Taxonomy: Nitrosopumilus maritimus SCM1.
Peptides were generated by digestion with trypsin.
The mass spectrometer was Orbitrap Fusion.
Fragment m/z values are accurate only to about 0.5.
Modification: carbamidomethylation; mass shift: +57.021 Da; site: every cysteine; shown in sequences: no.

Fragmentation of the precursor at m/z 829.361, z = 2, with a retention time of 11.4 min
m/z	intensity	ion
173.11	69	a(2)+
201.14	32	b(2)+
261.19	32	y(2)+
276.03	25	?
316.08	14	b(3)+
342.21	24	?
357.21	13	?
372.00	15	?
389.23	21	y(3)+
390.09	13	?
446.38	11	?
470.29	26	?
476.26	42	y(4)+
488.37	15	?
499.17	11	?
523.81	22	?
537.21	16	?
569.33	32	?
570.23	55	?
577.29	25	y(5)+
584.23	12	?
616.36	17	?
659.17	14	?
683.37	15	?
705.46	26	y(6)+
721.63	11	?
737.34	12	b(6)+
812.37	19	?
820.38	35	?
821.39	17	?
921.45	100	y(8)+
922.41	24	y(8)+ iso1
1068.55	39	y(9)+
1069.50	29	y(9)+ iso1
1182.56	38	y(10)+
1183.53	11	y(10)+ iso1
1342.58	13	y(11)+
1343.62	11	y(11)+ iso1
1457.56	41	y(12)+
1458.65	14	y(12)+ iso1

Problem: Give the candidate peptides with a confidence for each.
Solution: SIDCNFTDQTSQNK
Confidence in the match: 0.99

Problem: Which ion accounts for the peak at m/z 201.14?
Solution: The peak at m/z 201.14 is assigned to b(2)+, which represents the first 2 residues (SI), charge 1+.

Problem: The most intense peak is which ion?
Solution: The peak at m/z 921.45 is the ion y(8)+, which here means the last 8 residues (TDQTSQNK), charge 1+.